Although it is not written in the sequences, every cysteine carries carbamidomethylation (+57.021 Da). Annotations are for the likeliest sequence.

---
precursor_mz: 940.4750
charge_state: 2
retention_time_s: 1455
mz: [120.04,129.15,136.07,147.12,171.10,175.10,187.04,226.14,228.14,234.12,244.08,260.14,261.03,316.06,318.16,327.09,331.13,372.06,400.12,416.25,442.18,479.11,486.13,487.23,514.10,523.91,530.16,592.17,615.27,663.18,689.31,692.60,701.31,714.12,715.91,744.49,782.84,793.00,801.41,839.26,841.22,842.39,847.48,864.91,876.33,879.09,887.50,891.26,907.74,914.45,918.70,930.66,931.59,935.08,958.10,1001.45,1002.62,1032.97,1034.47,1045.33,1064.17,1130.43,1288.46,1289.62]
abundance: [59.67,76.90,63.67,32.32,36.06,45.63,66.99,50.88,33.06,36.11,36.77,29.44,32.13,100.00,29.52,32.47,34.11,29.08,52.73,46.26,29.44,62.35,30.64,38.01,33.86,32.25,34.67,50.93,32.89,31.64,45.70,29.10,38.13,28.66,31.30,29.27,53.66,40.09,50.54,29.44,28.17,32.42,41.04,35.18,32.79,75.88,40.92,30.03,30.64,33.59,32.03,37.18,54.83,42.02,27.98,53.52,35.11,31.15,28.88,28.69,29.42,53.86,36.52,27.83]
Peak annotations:
* 147.12 = y1 +K
* 244.08 = y2 +P
* 400.12 = y3 +R
* 801.41 = y7
* 914.45 = y8 +I
* 1001.45 = y9 +S
* 1130.43 = y10 +E
* 701.31 = y13++ +LSA
* 782.84 = y14++ +Y
* 847.48 = y15++ +E
* 187.04 = b2 +DA
* 316.06 = b3 +E
* 479.11 = b4 +Y
* 592.17 = b5 +L
* 692.60 = y13-H2O++
* 931.59 = precursor-H2O++
* 136.07 = imm Y
* 1002.62 = y9 isotope
Call: DAEYLSAESISNSLRPK
Est. probability: 99%
Lower-ranked matches: nothing close
Elemental formula: C80H130N22O30 | Precursor mass error: +1.7 ppm | Intensity explained: 35% | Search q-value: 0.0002 | Observed mass: 1878.935 Da | Residues the ladder does not order: D1-A2, S6-A7, S11-L14

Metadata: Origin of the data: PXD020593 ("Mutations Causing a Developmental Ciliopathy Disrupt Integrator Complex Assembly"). Species listed for the study: Drosophila melanogaster and Homo sapiens. Experimental condition: strain: S2. Cleaved with trypsin. Run on Orbitrap Fusion. Fragments were measured at unit resolution, so match them within 0.5 m/z.